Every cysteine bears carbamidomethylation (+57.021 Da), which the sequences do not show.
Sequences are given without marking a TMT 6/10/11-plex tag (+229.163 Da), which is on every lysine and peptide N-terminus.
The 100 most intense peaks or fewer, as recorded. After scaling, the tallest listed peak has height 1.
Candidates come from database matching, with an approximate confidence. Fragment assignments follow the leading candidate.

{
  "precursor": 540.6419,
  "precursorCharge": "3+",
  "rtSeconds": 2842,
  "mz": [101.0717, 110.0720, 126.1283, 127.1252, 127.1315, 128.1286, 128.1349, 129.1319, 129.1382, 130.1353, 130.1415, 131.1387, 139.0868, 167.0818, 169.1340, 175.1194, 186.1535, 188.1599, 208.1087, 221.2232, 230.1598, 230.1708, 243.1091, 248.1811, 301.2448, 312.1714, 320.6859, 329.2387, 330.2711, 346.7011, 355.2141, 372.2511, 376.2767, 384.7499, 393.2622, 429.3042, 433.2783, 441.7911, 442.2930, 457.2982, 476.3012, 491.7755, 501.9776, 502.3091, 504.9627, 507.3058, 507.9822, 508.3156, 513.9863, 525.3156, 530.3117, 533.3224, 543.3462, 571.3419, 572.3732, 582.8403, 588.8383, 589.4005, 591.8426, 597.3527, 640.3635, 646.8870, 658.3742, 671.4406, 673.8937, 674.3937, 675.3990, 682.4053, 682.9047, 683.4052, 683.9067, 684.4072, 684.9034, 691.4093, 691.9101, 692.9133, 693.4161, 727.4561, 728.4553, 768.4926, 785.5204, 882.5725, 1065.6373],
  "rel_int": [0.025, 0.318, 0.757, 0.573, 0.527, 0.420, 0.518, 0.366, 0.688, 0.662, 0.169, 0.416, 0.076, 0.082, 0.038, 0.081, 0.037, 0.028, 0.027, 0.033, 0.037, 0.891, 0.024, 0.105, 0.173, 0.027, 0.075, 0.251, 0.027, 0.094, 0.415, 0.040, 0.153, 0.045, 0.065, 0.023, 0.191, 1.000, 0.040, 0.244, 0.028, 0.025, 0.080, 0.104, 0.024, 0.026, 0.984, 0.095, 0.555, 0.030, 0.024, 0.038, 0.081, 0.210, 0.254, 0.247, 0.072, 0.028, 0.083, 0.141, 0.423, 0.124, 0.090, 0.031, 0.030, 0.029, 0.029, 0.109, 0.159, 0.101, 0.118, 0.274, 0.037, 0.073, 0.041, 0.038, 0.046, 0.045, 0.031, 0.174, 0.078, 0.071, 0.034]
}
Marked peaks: 376.2767 (y1) | 589.4005 (y3) | 785.5204 (y5) | 393.2622 (y5 2+) | 882.5725 (y6) | 441.7911 (y6 2+) | 329.2387 (b1) | 457.2982 (b2) | 571.3419 (b3) | 572.3732 (y3-NH3) | 671.4406 (y4-NH3) | 768.4926 (y5-NH3) | 384.7499 (y5-NH3 2+) | 433.2783 (y6-NH3 2+) | 476.3012 (y7-H3PO4 2+) | 1065.6373 (y8-H3PO4) | 533.3224 (y8-H3PO4 2+) | 597.3527 (y9-H3PO4 2+) | 640.3635 (b4-H3PO4) | 301.2448 (a1) | 429.3042 (a2) | 543.3462 (a3) | 507.9822 (parent-H3PO4 3+) | 243.1091 (int QN) | 507.3058 (int PPVGR) | 101.0717 (immonium Q) | 230.1708 (cleaved tag) | 126.1283 (reporter ion) | 127.1252 (reporter ion) | 127.1315 (reporter ion) | 128.1286 (reporter ion) | 128.1349 (reporter ion) | 129.1319 (reporter ion) | 129.1382 (reporter ion) | 130.1353 (reporter ion) | 130.1415 (reporter ion) | 131.1387 (reporter ion) | 442.2930 (y6 2+ isotope) | 508.3156 (parent-H3PO4 3+ isotope)
Sequences that fit:
- VQNS(ph)PPVGRK (almost certain)
Modified residues: phosphorylation on S4
Calculated monoisotopic mass: 1618.8962 Da
Intensity explained: 72%
Backbone bonds with an ion: 7 of 9
Protein: Transforming acidic coiled-coil-containing protein 2 (Tacc2, Q9JJG0)
Species: Mus musculus
Observed mass: 1618.904 Da
Order not fixed by the main ion series: P6-V7, G8-R9

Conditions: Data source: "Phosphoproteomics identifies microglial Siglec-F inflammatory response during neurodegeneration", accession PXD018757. Source species: Mus musculus. Conditions of this sample: method: TMT labelled, phosphopeptide enrichment, LC-MS/MS. Proteins were digested with trypsin. Method used for fragmentation: HCD.